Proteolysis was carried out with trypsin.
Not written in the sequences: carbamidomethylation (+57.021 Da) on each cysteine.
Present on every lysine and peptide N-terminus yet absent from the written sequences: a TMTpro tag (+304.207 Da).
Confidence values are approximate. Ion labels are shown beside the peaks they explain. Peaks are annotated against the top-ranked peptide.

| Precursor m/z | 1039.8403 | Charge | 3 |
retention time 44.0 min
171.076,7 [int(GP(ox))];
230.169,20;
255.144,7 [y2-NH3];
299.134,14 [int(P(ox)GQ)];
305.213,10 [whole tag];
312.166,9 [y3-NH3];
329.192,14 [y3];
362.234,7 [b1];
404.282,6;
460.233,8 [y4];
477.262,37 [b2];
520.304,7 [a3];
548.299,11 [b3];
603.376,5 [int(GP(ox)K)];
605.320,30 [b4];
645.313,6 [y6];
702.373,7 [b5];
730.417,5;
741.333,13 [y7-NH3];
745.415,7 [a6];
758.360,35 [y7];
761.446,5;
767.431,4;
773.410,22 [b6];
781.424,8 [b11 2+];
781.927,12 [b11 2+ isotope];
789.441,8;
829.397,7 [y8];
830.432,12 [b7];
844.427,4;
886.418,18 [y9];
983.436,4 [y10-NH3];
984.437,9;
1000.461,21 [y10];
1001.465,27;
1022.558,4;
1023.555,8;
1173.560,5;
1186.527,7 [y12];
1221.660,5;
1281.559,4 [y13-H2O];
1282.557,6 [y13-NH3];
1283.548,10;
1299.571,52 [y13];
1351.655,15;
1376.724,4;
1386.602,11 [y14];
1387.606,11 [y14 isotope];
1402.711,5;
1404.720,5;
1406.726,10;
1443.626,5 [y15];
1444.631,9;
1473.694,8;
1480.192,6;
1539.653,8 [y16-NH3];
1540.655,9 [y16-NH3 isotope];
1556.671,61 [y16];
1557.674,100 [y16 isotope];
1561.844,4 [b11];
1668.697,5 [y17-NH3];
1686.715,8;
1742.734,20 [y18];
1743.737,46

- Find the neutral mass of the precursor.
  Computed: 3116.499 Da. Method: (m/z − 1.00728) × 3.

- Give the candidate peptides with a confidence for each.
  GDAGPAGP(ox)KGEP(ox)GSP(ox)GENGAP(ox)GQMGPR, 0.90

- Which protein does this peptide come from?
  Collagen alpha-1(I) chain (COL1A1, P02452), residues 278 to 304.

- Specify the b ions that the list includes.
  b1, b2, b3, b4, b5, b6, b7 and b11.